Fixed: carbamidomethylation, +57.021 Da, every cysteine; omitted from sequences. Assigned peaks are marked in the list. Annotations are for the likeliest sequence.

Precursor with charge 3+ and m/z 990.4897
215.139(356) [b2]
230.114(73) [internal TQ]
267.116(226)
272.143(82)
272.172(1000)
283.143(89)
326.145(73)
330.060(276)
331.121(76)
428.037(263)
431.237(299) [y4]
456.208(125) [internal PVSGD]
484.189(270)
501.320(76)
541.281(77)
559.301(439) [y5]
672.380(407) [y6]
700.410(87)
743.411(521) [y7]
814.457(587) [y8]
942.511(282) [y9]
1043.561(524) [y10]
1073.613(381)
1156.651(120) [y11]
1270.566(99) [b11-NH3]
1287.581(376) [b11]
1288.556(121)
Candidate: TLLMDEQDHGFPVSGDALTQAAIQAANR [very likely, 90%]
PTMs: none
Formula: C126H201N37O44S
Intensity explained: 58%
Backbone bonds with an ion: 10 of 27
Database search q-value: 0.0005
Measured neutral mass: 2968.447 Da
Residues whose order the peaks leave open: T1-L2, L3-F11, P12-A17, A25-R28

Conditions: Organism: Klebsiella pneumoniae. The protease here was trypsin. Mass spectrometer used: TripleTOF 5600.